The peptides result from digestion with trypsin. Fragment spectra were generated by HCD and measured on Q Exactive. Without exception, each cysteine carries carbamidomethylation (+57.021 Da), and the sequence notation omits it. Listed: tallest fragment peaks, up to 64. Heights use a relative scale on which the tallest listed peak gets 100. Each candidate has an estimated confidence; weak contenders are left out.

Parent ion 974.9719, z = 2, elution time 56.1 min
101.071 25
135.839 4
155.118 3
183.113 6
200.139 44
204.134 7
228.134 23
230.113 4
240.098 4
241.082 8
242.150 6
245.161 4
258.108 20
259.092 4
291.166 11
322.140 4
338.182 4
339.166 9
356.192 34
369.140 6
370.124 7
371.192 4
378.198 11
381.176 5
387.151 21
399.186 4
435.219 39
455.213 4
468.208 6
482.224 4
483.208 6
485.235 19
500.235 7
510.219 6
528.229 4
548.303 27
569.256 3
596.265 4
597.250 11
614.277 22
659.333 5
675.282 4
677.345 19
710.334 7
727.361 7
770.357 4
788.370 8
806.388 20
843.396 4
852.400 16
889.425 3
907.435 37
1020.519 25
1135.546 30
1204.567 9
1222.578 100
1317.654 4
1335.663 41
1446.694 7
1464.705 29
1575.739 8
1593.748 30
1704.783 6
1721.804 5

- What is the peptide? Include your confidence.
  1. NLQEEISDLTEQ[Deamidated]LGSSGK, probability 99%

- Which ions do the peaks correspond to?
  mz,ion
1222.578,y12
200.139,a2
1335.663,y13
435.219,y5
907.435,y9
356.192,b3
1593.748,y15
1135.546,y11
1464.705,y14
548.303,y6
101.071,imm(Q)
1020.519,y10
228.134,b2
614.277,b5
387.151,internal QEE
258.108,internal QE
806.388,y8
677.345,y7
485.235,b4
852.400,y16-H2O++
291.166,y3
597.250,b5-NH3
378.198,y4
339.166,b3-NH3
1204.567,y12-H2O
241.082,internal EE-H2O
788.370,y8-H2O
1575.739,y15-H2O
500.235,internal LQEE
204.134,y2
710.334,b6-NH3
1446.694,y14-H2O
727.361,b6
1704.783,y16-NH3
468.208,b4-NH3
369.140,internal QEE-H2O
242.150,internal LQ
1721.804,y16
659.333,y7-H2O
596.265,b5-H2O
230.113,internal QE-CO
338.182,b3-H2O
1317.654,y13-H2O
371.192,internal LQE
259.092,internal EE
240.098,internal QE-H2O
889.425,y9-H2O

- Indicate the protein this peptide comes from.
  Myosin-7 (MYH7, P12883), residues 1504 to 1521.

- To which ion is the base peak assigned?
  The peak at m/z 1222.578 is y12: the last 12 residues (SDLTEQLGSSGK), charge 1+.

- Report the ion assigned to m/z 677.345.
  That peak, m/z 677.345, is y7: the last 7 residues (QLGSSGK), charge 1+.

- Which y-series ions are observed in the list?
  y2, y3, y4, y5, y6, y7, y8, y9, y10, y11, y12, y13, y14, y15 and y16.